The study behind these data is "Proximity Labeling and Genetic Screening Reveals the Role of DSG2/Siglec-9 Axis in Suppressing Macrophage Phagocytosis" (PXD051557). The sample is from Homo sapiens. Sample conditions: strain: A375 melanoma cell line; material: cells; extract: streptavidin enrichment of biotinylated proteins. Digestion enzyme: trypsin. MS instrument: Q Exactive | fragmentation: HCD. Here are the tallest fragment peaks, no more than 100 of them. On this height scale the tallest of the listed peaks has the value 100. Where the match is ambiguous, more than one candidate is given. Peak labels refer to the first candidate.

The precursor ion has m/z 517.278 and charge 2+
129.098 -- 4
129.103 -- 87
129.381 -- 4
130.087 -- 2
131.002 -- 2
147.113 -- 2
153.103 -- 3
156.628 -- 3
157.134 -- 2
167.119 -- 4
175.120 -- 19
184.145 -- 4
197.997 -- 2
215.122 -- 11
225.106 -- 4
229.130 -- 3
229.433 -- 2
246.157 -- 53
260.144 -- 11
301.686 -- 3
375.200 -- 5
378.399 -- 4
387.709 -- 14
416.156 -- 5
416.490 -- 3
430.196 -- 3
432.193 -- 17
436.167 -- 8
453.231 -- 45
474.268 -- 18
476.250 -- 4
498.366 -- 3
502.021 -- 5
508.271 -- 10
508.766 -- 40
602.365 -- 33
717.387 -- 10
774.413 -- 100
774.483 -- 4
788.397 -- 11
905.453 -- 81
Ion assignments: 175.120 y1 +R | 246.157 y2 +A | 375.200 y3 +E | 474.268 y4 +V | 602.365 y5 +K | 301.686 y5++ | 717.387 y6 +D | 774.413 y7 +G | 387.709 y7++ | 905.453 y8 +M | 453.231 y8++ | 260.144 b2 +KM | 432.193 b4 +GD | 788.397 b7 +KVE | 229.130 y2-NH3 | 508.271 p-H2O++ | 508.766 p-NH3++
Top hit: KMGDKVEAR (confidence 0.99)
Molecular formula: C42H76N14O14S; Calculated monoisotopic mass: 1032.5386 Da; Matched intensity: 73%; Observed mass: 1032.541 Da; Stretches of unproven order: none